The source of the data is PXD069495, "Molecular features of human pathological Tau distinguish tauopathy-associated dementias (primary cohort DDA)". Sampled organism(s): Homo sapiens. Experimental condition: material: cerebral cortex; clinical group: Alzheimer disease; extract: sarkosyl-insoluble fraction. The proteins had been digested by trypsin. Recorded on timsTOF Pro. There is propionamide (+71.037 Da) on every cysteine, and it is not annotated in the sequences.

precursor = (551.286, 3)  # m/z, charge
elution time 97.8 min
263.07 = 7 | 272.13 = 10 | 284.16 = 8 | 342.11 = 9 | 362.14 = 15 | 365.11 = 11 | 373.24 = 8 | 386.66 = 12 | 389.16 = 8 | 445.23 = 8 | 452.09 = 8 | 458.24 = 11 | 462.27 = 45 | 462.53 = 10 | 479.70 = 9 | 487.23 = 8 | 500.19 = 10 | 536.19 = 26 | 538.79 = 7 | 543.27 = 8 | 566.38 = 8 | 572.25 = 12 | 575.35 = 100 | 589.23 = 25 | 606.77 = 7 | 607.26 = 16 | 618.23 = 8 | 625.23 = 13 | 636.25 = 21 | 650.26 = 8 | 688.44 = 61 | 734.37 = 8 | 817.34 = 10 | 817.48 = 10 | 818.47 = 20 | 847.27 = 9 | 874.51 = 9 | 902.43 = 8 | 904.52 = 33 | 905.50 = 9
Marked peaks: 263.07 = internal-DM[Oxidation]; 362.14 = internal-VDM[Oxidation]; 462.27 = y4; 536.19 = b4; 575.35 = y5; 688.44 = y6; 817.48 = y7; 904.52 = y8
First choice: CVDM[Oxidation]VISELISTVR, fairly high
Modifications: oxidation on M4 | Molecular formula: C69H122N18O24S2 | Theoretical neutral mass: 1650.8321 Da | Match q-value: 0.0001 | Taxon: Homo sapiens | Measured neutral mass: 1650.836 Da | Order not fixed by the main ion series: C1-M4, V5-I6, S11-R14